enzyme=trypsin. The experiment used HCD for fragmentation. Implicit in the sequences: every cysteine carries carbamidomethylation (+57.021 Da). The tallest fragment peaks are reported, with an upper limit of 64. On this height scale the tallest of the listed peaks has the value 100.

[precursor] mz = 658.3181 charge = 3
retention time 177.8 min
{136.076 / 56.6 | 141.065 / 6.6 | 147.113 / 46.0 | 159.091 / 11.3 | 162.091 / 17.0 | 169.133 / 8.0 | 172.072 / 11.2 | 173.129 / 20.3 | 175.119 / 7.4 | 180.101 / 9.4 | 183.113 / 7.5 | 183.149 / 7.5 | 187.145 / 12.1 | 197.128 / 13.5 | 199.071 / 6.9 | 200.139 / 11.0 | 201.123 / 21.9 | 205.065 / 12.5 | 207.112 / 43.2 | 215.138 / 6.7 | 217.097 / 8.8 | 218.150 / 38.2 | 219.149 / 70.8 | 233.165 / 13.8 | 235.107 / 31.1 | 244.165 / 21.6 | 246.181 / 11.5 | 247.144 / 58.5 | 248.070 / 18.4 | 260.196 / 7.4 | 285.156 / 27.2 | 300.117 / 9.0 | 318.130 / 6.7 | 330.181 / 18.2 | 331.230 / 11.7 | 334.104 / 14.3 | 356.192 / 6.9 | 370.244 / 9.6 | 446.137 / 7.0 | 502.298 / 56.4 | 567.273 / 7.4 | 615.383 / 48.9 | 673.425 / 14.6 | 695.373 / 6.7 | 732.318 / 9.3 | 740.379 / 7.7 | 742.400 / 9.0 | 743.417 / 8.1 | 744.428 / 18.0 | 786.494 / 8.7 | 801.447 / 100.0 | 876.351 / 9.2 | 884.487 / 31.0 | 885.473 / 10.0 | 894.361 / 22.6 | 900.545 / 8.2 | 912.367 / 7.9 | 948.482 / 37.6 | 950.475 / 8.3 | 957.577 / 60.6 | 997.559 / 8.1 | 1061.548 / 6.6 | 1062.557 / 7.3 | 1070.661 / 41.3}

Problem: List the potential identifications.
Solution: FSLSCSETLM[Oxidation]GELGNIAK [very high, 99%]

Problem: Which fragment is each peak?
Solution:
801.447 y8
502.298 y5
615.383 y6
147.113 y1
207.112 a2
218.150 y2
948.482 y9
235.107 b2
884.487 y9-CH4SO
285.156 internal LGN
894.361 b8-H2O
201.123 y2-NH3
248.070 internal SC
330.181 b3-H2O
744.428 y7
334.104 internal M[Oxidation]GE
197.128 internal TL-H2O
205.065 internal M[Oxidation]G
187.145 internal TL-CO
331.230 y3
172.072 internal GN
200.139 y2-H2O
300.117 internal SET-H2O
217.097 b2-H2O
356.192 internal GNIA
215.138 internal TL
318.130 internal SET

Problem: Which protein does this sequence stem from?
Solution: Guanine deaminase (GDA, Q9Y2T3), residues 214 to 231.

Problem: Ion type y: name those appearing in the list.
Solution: y1, y2, y3, y5, y6, y7, y8 and y9.